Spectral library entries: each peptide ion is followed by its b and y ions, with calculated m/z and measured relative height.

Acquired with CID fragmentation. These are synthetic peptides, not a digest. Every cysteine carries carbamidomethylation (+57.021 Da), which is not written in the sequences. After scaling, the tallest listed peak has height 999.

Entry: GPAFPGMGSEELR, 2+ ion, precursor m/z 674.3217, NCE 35
226.119 73 b3
288.203 41 y2
345.674 415 y6(2+)
373.187 276 b4
411.195 2 y7(2+)
417.246 15 y3
439.705 1 y8(2+)
470.240 32 b5
488.232 226 y9(2+)
527.261 19 b6
546.288 13 y4
561.766 301 y10(2+)
597.285 6 y11(2+)
633.320 29 y5
658.302 59 b7
690.342 133 y6
715.323 12 b8
802.355 6 b9
821.382 39 y7
878.404 102 y8
931.398 10 b10
975.456 999 y9
1060.440 46 b11
1122.525 86 y10
1173.525 16 b12
1193.562 31 y11

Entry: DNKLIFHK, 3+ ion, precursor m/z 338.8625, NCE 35
142.589 18 y2(2+)
147.113 217 y1
216.124 202 y3(2+)
230.077 49 b2
236.132 32 b4(2+)
272.666 179 y4(2+)
284.172 158 y2
292.674 93 b5(2+)
329.208 534 y5(2+)
358.172 178 b3
366.208 34 b6(2+)
393.255 381 y6(2+)
431.240 999 y3
434.737 233 b7(2+)
450.277 285 y7(2+)
471.256 593 b4
544.324 148 y4
584.340 78 b5
657.408 30 y5
731.409 6 b6

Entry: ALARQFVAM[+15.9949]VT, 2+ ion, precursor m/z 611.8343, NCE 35
185.128 2 b2
219.134 48 y2
256.166 2 b3
344.200 1 b6(2+)
366.169 42 y3
393.735 1 b7(2+)
412.267 17 b4
429.253 13 b8(2+)
437.206 101 y4
484.255 1 y8(2+)
502.771 544 b9(2+)
519.774 10 y9(2+)
536.275 28 y5
540.325 16 b5
552.305 999 b10(2+)
576.316 5 y10(2+)
683.343 12 y6
687.394 56 b6
786.462 244 b7
811.402 10 y7
857.499 106 b8
967.503 7 y8
1004.535 130 b9
1038.540 8 y9
1103.603 5 b10